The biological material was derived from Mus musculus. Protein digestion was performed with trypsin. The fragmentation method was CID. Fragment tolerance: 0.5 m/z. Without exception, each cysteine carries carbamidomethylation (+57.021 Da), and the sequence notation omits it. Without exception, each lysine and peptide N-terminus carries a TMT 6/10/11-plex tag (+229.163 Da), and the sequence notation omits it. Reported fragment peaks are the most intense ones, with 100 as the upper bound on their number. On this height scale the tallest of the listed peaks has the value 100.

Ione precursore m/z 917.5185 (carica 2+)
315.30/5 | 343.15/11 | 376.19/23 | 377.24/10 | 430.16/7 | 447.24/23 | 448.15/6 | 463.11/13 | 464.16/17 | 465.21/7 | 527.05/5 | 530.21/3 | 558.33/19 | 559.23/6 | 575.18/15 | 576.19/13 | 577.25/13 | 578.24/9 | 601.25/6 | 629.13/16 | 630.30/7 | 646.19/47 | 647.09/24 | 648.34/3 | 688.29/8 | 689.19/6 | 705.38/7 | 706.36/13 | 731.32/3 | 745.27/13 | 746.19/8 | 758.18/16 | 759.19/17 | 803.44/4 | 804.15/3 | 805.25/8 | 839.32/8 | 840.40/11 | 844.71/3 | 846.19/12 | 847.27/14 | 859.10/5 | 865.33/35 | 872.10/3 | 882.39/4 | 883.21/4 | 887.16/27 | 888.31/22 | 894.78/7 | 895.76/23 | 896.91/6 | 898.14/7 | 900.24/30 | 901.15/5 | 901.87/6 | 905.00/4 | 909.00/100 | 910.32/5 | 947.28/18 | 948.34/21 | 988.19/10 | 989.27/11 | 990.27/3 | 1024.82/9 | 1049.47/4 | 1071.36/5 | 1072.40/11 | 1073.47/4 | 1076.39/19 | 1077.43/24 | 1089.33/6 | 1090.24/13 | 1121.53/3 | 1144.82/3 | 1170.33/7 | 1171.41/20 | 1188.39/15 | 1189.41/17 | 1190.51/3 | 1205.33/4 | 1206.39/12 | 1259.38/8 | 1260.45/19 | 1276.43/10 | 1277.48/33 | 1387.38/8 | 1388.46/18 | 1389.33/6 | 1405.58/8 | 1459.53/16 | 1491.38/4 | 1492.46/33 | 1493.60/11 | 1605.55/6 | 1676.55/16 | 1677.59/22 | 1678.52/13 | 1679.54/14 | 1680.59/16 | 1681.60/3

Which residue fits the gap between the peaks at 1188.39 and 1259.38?
The gap equals 70.99 and corresponds to alanine (A), which has a residue mass of 71.04.

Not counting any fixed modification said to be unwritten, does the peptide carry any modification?
No modifications to list.

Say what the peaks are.
376.19 = y1+, 447.24 = y2+, 575.18 = y3+, 646.19 = y4+, 745.27 = y5+, 846.19 = y6+, 947.28 = y7+, 1076.39 = y8+, 1205.33 = y9+, 1276.43 = y10+, 343.15 = b1+, 558.33 = b3+, 629.13 = b4+, 758.18 = b5+, 887.16 = b6+, 988.19 = b7+, 1089.33 = b8+, 1188.39 = b9+, 1259.38 = b10+, 1071.36 = b8-H2O+, 1072.40 = b8-NH3+, 1170.33 = b9-H2O+, 1171.41 = b9-NH3+, 530.21 = a3+, 601.25 = a4+, 448.15 = y2+ 13C, 559.23 = b3+ 13C, 630.30 = b4+ 13C, 647.09 = y4+ 13C, 1073.47 = b8-NH3+ 13C

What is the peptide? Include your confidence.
{"LSQAEETTVAQAK": "99%"}

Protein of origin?
A-kinase anchor protein 5 (Akap5, D3YVF0), residues 348 to 360.

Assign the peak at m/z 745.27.
That's y5+ at m/z 745.27, in other words the last 5 residues (VAQAK), charge 1+.

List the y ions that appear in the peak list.
y1, y2, y3, y4, y5, y6, y7, y8, y9 and y10.

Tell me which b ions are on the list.
b1, b3, b4, b5, b6, b7, b8, b9 and b10.